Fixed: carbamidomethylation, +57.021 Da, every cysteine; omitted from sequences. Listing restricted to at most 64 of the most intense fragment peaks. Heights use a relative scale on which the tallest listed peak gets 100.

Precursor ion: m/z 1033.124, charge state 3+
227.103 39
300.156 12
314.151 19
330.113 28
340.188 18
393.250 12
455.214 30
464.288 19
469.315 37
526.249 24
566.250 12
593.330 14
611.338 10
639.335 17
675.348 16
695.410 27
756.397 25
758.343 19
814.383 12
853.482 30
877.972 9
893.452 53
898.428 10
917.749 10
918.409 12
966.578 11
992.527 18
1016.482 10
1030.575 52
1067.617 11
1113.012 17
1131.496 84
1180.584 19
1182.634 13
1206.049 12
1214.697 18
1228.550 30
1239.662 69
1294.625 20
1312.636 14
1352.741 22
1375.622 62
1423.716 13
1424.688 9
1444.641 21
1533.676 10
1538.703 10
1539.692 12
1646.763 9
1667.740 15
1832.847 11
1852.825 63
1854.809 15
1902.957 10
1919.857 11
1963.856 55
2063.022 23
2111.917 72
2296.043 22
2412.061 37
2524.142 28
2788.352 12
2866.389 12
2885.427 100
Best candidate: MSEPEIDALMQGQEDENGMVHYEAFVK
Probability correct: 0.99
From protein: Fast skeletal muscle myosin light polypeptide 3 (mylz3, Q9I8U7)
Precursor neutral mass: 3096.350 Da
Residues whose order the peaks leave open: M1-E3, P4-E5, M10-Q11, G12-Q13, D15-E16, G18-M19, F25-K27
Assignments: {"300.156": "internal-IDA", "330.113": "b3-H2O", "340.188": "internal-PEI", "393.250": "y3", "455.214": "internal-PEID", "464.288": "y4", "526.249": "internal-PEIDA", "593.330": "y5", "639.335": "internal-PEIDAL", "756.397": "y6", "893.452": "y7", "918.409": "y16-NH3++", "992.527": "y8", "1113.012": "y19++", "1180.584": "y10", "1206.049": "y21++", "1294.625": "y11", "1375.622": "y24++", "1538.703": "y13", "1667.740": "y14", "1852.825": "y16", "1963.856": "y17-NH3", "2111.917": "y18", "2296.043": "y20", "2524.142": "y22"}

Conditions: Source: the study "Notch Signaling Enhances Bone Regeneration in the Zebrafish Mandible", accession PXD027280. Sampled organism(s): Danio rerio. Conditions of this sample: material: regenerating mandible tissue. Digestion: trypsin. Note that the instrument was Q Exactive HF. Note that fragments of known charge are reported as if singly charged.